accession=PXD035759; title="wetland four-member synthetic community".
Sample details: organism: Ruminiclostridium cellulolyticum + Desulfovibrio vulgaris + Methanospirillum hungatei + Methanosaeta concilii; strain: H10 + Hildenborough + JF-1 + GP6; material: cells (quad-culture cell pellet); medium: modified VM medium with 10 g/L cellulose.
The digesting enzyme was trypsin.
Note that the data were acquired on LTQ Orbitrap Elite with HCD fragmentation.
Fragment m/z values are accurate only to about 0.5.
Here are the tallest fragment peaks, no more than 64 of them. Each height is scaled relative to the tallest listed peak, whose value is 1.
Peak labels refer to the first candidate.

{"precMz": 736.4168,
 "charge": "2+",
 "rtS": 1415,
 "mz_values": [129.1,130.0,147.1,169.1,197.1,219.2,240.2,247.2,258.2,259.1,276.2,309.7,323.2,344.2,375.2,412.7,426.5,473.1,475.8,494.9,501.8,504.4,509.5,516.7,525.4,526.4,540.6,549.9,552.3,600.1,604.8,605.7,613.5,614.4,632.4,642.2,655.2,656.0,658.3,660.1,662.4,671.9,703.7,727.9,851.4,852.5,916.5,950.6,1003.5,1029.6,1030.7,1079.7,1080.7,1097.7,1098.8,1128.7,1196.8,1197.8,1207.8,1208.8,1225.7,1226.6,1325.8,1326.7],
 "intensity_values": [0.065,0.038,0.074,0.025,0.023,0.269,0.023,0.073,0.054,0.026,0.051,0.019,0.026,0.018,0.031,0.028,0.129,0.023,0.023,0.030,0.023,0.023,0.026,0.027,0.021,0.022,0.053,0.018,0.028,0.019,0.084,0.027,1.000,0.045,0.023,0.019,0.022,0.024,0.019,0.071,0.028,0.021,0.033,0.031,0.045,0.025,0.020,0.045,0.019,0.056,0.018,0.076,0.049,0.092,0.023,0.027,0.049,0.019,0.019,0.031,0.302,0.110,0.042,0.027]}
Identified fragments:
147.1	y1
276.2	y2
375.2	y3
504.4	y4
632.4	y5
916.5	y7
1029.6	y8
1128.7	y9
1225.7	y10
613.5	y10²⁺
247.2	b2
344.2	b3
1097.7	b9
1196.8	b10
1325.8	b11
129.1	y1-H2O
258.2	y2-H2O
1208.8	y10-NH3
950.6	b8-H2O
1079.7	b9-H2O
219.2	a2
604.8	y10-H2O²⁺ or y10-NH3²⁺
1030.7	y8+i
1098.8	b9+i
1197.8	b10+i
1226.6	y10+i
1326.7	b11+i
Best hit: FVPVLRQQEVEK (prob. 99%)
Molecular formula: C67H110N18O19
Monoisotopic mass: 1470.8195 Da
Explained intensity: 70%
Bond coverage: 9 of 11
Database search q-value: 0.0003
Protein's organism: Ruminiclostridium cellulolyticum
Precursor neutral mass: 1470.819 Da
Residues whose order the peaks leave open: F1-V2, R6-Q7